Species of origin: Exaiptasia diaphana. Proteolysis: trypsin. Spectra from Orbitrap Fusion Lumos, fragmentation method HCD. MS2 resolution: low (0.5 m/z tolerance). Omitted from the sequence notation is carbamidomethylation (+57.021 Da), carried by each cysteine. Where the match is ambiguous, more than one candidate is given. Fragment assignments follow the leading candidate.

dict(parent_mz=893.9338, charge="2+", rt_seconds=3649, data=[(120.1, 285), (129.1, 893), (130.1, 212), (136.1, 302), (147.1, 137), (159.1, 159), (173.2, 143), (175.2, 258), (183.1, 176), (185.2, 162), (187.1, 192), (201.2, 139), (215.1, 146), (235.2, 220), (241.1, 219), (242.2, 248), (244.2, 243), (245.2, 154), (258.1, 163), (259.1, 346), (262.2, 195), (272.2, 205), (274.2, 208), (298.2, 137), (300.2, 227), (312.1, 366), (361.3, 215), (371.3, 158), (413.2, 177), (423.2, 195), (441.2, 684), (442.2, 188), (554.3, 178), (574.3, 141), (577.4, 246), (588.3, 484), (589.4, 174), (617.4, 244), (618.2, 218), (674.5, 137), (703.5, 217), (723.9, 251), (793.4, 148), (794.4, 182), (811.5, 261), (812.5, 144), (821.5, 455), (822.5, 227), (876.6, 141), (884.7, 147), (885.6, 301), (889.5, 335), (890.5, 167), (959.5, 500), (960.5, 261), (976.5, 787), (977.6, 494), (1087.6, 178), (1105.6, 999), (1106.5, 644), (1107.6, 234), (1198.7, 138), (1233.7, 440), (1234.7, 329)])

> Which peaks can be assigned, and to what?
175.2 y1 +R, 262.2 y2 +S, 361.3 y3 +V, 588.3 y5 +QV, 703.5 y6 +D, 889.5 y7 +W, 976.5 y8 +S, 1105.6 y9 +E, 1233.7 y10 +K, 617.4 y10++, 183.1 b2 +[-17.0265]-QA, 312.1 b3 +E, 441.2 b4 +E, 554.3 b5 +L, 811.5 b7 +KE, 244.2 y2-H2O, 959.5 y8-NH3, 1087.6 y9-H2O, 423.2 b4-H2O, 793.4 b7-H2O, 794.4 b7-NH3, 413.2 a4, 159.1 imm W, 442.2 b4 13C, 589.4 y5 13C, 812.5 b7 13C, 890.5 y7 13C, 960.5 y8-NH3 13C, 977.6 y8 13C, 1106.5 y9 13C, 1234.7 y10 13C

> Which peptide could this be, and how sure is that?
[-17.0265]-QAEELKESWDQVVSR
How sure: 99%

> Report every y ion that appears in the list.
y1, y2, y3, y5, y6, y7, y8, y9 and y10.

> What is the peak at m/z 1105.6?
The peak at m/z 1105.6 comes from y9, that is, the last 9 residues (ESWDQVVSR), charge 1+.

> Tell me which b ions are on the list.
b2, b3, b4, b5 and b7.